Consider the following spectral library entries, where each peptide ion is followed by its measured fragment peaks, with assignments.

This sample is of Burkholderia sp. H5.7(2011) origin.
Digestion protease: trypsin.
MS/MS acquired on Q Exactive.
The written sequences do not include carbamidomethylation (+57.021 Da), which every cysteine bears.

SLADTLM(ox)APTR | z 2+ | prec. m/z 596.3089
84.05 (5)
84.08 (9)
86.10 (36) immonium L/I
87.06 (6)
101.07 (4)
102.06 (3)
110.07 (5)
120.08 (9)
129.07 (2)
129.10 (14)
130.09 (3)
131.08 (2)
136.08 (7)
141.07 (2)
143.12 (4)
147.11 (3)
155.08 (2)
157.13 (3) internal LA-CO
159.08 (3) internal AD-CO
167.09 (5)
171.08 (2)
173.13 (100) a2
175.12 (10) y1
185.13 (2) internal LA
187.07 (2) internal AD
187.14 (3) internal TL-CO
197.13 (3) internal TL-H2O
201.12 (46) b2
208.50 (3)
215.14 (5) internal TL
217.08 (3) internal DT
217.14 (2)
270.11 (3) internal ADT-H2O
272.16 (6) b3
288.12 (4) internal ADT
289.16 (3)
352.69 (3) y6^2
355.20 (2)
356.19 (3) y3-NH3
373.22 (10) y3
387.19 (2) b4
444.26 (17) y4
464.25 (2)
470.22 (2) b5-H2O
487.24 (4) y9-H2O^2
527.29 (8) y5-CH4SO
564.31 (3) precursor-CH4SO^2
591.29 (19) y5
640.38 (6) y6-CH4SO
704.38 (14) y6
721.36 (2)
741.43 (11) y7-CH4SO
752.44 (3)
802.43 (2)
805.42 (16) y7
834.45 (3)
856.46 (16) y8-CH4SO
902.44 (3) y8-H2O
909.48 (2)
920.45 (22) y8
927.49 (26) y9-CH4SO
973.47 (5) y9-H2O
991.49 (36) y9
996.57 (4)
Conf.: 99%